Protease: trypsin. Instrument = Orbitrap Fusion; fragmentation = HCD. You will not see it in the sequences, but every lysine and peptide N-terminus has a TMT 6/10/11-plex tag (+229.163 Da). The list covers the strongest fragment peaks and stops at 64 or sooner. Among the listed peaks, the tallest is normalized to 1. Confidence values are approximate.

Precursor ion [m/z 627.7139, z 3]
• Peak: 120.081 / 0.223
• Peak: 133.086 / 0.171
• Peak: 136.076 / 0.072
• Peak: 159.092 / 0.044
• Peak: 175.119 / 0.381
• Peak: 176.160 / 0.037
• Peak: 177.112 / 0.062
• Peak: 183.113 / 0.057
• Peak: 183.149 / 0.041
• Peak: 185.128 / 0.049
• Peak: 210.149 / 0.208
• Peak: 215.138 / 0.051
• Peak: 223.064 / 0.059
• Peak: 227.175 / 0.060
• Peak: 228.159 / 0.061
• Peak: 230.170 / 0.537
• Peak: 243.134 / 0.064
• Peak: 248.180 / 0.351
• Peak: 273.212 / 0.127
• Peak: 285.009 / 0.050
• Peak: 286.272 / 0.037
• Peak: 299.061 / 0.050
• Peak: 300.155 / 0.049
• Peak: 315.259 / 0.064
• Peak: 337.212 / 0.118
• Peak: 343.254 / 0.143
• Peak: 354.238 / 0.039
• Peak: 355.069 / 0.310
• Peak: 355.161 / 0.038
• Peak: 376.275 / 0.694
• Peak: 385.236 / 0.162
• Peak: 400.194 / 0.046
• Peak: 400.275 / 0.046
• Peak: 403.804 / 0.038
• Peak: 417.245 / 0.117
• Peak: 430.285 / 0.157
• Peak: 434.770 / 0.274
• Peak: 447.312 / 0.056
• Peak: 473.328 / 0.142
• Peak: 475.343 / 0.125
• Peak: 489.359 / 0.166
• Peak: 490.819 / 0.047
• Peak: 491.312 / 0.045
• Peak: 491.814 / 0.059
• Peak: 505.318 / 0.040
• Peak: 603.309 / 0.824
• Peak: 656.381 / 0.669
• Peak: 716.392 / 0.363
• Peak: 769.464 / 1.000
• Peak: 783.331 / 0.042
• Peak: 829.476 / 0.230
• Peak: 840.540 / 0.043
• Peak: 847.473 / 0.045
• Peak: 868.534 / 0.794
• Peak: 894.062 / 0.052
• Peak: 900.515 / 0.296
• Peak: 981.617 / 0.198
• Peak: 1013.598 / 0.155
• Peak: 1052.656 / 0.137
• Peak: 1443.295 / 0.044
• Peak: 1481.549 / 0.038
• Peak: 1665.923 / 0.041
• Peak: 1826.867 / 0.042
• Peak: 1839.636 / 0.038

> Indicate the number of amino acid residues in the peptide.
15 residues in total.

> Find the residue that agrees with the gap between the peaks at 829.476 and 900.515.
The residue matching the gap of 71.039 is alanine (A), residue mass 71.037.

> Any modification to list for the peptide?
Negative.

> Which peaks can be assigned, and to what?
769.464 [b5]; 603.309 [y5]; 868.534 [b6]; 656.381 [b4]; 230.170 [tag ion]; 175.119 [y1]; 716.392 [y6]; 900.515 [y8]; 829.476 [y7]; 981.617 [b7]; 430.285 [b2]; 1013.598 [y9]; 343.254 [b1]; 1052.656 [b8]; 417.245 [y3]; 315.259 [a1]; 243.134 [EL internal]; 227.175 [IL internal]; 215.138 [EL-CO internal]; 185.128 [LA internal]; 300.155 [LGE internal]; 840.540 [a6]

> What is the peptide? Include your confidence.
#1 LSPELVLAILGELER [near certain, 99%]

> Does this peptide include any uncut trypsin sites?
No.

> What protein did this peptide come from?
Vacuolar protein-sorting-associated protein 25 (Vps25, Q7JXV9), residues 67 to 81.

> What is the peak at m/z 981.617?
Assignment for m/z 981.617: b7, i.e. the first 7 residues (LSPELVL), charge 1+.